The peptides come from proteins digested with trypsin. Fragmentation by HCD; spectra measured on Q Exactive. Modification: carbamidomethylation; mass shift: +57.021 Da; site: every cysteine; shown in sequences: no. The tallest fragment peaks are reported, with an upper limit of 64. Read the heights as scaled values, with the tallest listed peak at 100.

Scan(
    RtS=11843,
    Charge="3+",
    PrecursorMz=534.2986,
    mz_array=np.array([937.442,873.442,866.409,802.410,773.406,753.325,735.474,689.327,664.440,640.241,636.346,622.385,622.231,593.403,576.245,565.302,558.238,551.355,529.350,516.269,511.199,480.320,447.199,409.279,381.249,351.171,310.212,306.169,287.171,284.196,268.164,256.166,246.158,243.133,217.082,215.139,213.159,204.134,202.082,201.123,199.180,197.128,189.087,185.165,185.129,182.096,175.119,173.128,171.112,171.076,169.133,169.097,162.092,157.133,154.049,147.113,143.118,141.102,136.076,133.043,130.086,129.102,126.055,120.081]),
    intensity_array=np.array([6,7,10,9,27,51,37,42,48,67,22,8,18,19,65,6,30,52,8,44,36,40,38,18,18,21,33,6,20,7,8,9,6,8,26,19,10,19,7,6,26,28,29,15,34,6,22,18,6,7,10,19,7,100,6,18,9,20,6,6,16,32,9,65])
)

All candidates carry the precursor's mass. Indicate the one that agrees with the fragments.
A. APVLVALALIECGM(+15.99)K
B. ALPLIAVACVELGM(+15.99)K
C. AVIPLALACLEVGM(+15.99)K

Option A: APVLVALALIECGM(+15.99)K. Matched b and y ions by option: 14 for A, 3 for B and 5 for C.

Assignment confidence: 99%
Annotated peaks:
ion	m/z
y1	147.113
y3	351.171
y4	511.199
y5	640.241
y6	753.325
y7	866.409
y8	937.442
b2	169.097
b3	268.164
b4	381.249
b5	480.320
b6	551.355
b7	664.440
b8	735.474
y1-18	129.102
y1-17	130.086
y3-64	287.171
y4-64	447.199
y5-64	576.245
y5-18	622.231
y6-64	689.327
y7-64	802.410
a2	141.102
int(ALA)	256.166
int(LVA)	284.196
int(PVL)	310.212
int(PVLV)	409.279
int(PVLVAL)	593.403
imm C(cam)	133.043